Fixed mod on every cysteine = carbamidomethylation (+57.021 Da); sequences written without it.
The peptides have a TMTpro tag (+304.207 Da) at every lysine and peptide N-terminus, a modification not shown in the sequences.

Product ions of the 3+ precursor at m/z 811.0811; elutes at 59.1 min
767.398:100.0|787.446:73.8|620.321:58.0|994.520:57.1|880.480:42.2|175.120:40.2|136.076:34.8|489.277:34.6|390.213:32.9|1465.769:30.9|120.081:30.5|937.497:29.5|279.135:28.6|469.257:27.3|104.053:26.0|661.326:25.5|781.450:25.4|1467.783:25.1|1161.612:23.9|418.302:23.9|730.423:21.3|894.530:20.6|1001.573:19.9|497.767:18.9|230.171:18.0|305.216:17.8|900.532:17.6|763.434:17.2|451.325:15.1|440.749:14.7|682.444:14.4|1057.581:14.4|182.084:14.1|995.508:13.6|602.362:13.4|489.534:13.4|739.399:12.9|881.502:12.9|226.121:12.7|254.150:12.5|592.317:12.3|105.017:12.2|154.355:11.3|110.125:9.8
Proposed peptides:
* EADFLGGM[Oxidation]ECTLGQIVSQR (prob. 0.90)
Molecular formula: C96[13C]7H168N26[15N]2O35S2
Share of listed intensity explained: 58%
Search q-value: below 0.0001
Protein match: Copine-4 (Cpne4, Q8BLR2)
Location: 107-125
Peak assignments: 104.053: immonium M, 120.081: immonium F, 175.120: y1, 305.216: intact tag, 390.213: y3, 489.277: y4, 602.362: y5, 620.321: b3, 730.423: y6, 739.399: a4, 767.398: b4, 787.446: y7, 880.480: b5, 900.532: y8, 937.497: b6, 994.520: b7, 1001.573: y9, 1161.612: y10

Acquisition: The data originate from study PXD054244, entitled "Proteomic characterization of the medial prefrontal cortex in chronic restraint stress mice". Species sampled: Mus musculus. The sample: material: medial prefrontal cortex. Proteins were cut into peptides with trypsin. Run on Orbitrap Fusion Lumos.